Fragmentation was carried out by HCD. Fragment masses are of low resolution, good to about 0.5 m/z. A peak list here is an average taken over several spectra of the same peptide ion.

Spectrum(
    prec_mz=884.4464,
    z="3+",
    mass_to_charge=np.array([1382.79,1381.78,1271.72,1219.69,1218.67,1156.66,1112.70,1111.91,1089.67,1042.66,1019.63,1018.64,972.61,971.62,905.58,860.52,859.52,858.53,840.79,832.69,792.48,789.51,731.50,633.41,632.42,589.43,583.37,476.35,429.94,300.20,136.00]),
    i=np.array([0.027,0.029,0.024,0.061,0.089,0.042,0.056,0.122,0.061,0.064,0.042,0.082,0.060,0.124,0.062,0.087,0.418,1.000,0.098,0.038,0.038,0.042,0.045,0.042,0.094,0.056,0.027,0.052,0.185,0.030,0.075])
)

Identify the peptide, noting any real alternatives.
GMLQPHQIIAEYNNAIPEAEREK (very high, 99%)

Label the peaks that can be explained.
y7 2+ = 429.94; y15 3+ = 583.37; y5 = 632.42; y5 iso1 = 633.41; b7 = 792.48; b15 2+ = 840.79; y7 = 858.53; y7 iso1 = 859.52; b8 = 905.58; y8 = 971.62; y8 iso1 = 972.61; b9 = 1018.64; b9 iso1 = 1019.63; y9 = 1042.66; b10 = 1089.67; y19 2+ = 1111.91; y10 = 1156.66; b11 = 1218.67; b11 iso1 = 1219.69; b12 = 1381.78; b12 iso1 = 1382.79